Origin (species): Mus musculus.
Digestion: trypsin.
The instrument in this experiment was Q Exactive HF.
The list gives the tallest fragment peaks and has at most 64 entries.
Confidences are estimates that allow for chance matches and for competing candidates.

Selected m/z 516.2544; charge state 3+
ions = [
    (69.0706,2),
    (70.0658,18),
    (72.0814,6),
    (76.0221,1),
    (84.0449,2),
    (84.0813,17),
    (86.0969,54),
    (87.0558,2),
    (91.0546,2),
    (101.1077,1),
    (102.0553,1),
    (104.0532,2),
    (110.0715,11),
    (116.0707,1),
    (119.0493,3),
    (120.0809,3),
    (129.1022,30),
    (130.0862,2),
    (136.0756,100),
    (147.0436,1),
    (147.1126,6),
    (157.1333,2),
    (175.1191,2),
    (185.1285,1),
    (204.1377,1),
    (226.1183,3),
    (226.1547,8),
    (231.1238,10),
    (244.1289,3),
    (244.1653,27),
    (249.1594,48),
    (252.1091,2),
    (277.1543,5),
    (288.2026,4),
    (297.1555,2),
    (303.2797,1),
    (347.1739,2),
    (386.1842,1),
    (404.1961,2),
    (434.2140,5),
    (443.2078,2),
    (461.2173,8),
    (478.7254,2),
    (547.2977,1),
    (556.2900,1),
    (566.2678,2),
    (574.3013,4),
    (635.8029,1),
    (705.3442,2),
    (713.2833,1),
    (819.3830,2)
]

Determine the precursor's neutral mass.
By the relation M = (m/z − 1.00728) × 3, M is 1545.741 Da.

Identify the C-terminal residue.
K, that is, lysine.

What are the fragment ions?
- y1, 147.11
- y2, 244.17
- y3, 347.17
- y4, 404.20
- y5, 461.22
- y6, 574.30
- y7, 705.34
- y8, 819.38
- y9++, 478.73
- y12++, 635.80
- b2, 277.15
- y1-H2O, 129.10
- y1-NH3, 130.09
- y2-H2O, 226.15
- y4-H2O, 386.18
- a2, 249.16
- int. IA-CO, 157.13
- int. IA, 185.13
- int. DK, 244.13
- int. HN, 252.11
- immonium P, 70.07
- immonium K-NH3, 84.08
- immonium L/I, 86.10
- immonium N, 87.06
- immonium K, 101.11
- immonium M, 104.05
- immonium H, 110.07
- immonium Y, 136.08

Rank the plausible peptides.
  YIADKHNMLGGCPK (99%)

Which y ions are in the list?
y1, y2, y3, y4, y5, y6, y7, y8, y9 and y12.